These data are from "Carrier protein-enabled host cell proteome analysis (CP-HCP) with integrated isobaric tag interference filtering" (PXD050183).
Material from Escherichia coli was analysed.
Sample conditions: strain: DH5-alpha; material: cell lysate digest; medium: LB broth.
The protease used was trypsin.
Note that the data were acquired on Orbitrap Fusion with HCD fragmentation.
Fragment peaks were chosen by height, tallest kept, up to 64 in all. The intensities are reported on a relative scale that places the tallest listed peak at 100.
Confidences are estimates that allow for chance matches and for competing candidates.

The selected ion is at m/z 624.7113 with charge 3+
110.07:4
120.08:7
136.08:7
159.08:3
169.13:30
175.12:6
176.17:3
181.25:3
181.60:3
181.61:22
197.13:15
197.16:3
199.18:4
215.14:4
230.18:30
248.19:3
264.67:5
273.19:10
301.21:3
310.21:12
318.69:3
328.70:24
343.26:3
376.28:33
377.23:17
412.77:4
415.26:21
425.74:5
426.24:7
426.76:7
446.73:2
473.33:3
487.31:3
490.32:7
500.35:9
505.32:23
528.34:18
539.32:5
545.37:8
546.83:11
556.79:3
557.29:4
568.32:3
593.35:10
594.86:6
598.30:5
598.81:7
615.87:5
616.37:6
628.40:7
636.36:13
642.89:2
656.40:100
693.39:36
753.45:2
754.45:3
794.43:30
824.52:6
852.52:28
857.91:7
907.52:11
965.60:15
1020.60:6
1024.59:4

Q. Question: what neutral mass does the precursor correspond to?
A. M = (m/z − 1.00728) × 3 = 1871.112 Da.

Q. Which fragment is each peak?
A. 159.08 int(TG), 169.13 int(PV-CO), 197.13 int(PV), 215.14 int(IT), 301.21 b1, 318.69 y3^2, 376.28 y1, 415.26 b2, 487.31 y2-H2O, 500.35 a3, 505.32 y2, 528.34 b3, 628.40 a4, 636.36 y3, 656.40 b4, 693.39 y4, 753.45 b5, 794.43 y5, 824.52 a6, 852.52 b6, 907.52 y6, 965.60 b7, 1020.60 y7

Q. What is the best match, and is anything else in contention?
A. [+229.1629]-ANLQPVLITGMEK[+229.1629], near certain, 99%

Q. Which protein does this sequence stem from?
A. Thioredoxin reductase (trxB, P0A9P5), residues 28 to 40.